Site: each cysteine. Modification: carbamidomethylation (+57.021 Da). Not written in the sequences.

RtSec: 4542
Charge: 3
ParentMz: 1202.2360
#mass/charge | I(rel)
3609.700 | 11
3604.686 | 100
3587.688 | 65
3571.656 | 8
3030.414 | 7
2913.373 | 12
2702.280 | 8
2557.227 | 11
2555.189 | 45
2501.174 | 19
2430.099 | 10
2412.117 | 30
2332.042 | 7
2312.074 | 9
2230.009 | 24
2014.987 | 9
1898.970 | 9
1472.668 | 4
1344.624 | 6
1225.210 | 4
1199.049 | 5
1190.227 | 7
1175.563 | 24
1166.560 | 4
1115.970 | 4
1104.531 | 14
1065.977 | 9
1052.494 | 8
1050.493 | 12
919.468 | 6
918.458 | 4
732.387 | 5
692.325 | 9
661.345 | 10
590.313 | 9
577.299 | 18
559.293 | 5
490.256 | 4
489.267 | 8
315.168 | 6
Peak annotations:
ion	m/z
y4	489.267
y5 +T	590.313
y6 +A	661.345
y7 +A	732.387
y9 +DA	918.458
y10 +W	1104.531
y11 +A	1175.563
y18	1898.970
y24	2555.189
y25 +F	2702.280
y27 +PN	2913.373
b4	315.168
b6 +YV	577.299
b7 +D	692.325
b10 +PNF	1050.493
b21	2230.009
b23 +TV	2430.099
b24 +A	2501.174
y22-NH3	2312.074
b6-H2O	559.293
b23-H2O	2412.117
p	3604.686
Proposed peptides:
#1 TAAAYVDPNFPENNSDPVNNVTVAWDAAATNEVK [90%]
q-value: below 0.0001; Source protein: RagB/SusD domain protein (Fjoh_4558, A5FB66); Organism: Flavobacterium johnsoniae; Order not fixed by the main ion series: T1-A4, Y5-V6, P8-N9, P11-D16, P17-V21, T22-V23, D26-A27, N31-K34

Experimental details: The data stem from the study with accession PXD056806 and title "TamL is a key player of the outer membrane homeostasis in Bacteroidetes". The sample originates from Flavobacterium johnsoniae. Sample conditions: medium: CYE medium. Peptides were produced with trypsin as the protease. What were the spectra measured on? timsTOF Pro.